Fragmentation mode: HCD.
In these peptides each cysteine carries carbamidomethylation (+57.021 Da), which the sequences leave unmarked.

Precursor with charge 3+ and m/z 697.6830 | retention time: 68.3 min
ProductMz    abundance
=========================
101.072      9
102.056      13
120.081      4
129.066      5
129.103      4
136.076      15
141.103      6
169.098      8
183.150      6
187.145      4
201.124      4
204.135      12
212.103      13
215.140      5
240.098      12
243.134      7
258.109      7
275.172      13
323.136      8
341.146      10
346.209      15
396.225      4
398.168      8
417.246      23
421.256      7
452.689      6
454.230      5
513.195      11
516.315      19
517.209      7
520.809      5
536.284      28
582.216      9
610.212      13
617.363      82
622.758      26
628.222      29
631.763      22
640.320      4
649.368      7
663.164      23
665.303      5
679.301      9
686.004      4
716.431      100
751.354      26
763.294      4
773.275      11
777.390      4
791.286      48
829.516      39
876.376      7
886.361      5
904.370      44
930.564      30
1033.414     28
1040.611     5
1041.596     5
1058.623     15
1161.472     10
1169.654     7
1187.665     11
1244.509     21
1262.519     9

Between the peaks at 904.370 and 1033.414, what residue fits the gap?
A gap of 129.044 fits glutamate (E), residue mass 129.043.

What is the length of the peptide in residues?
Peptide length = 21 residues.

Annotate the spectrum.
204.135 (y2+), 275.172 (y3+), 346.209 (y4+), 417.246 (y5+), 516.315 (y6+), 617.363 (y7+), 716.431 (y8+), 829.516 (y9+), 930.564 (y10+), 1058.623 (y11+), 1187.665 (y12+), 169.098 (b2+), 398.168 (b5+), 513.195 (b6+), 628.222 (b7+), 791.286 (b8+), 904.370 (b9+), 1033.414 (b10+), 1161.472 (b11+), 1262.519 (b12+), 129.103 (y1-H2O+), 1040.611 (y11-H2O+), 1041.596 (y11-NH3+), 520.809 (y11-H2O++), 1169.654 (y12-H2O+), 610.212 (b7-H2O+), 773.275 (b8-H2O+), 886.361 (b9-H2O+), 1244.509 (b12-H2O+), 141.103 (a2+), 763.294 (a8+), 876.376 (a9+), 129.066 (internal AG), 187.145 (internal TL-CO), 201.124 (internal VT), 215.140 (internal TL), 240.098 (internal EQ-H2O), 243.134 (internal IE), 258.109 (internal EQ), 101.072 (imm Q), 102.056 (imm E), 136.076 (imm Y)

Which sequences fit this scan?
#1 PAGGDDDYIEQTLVTVAAAGK (99%)

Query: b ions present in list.
b2, b5, b6, b7, b8, b9, b10, b11 and b12.

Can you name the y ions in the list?
y2, y3, y4, y5, y6, y7, y8, y9, y10, y11 and y12.

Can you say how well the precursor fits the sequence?
Calculation gives m/z 697.6795, hence an error of +5.0 ppm.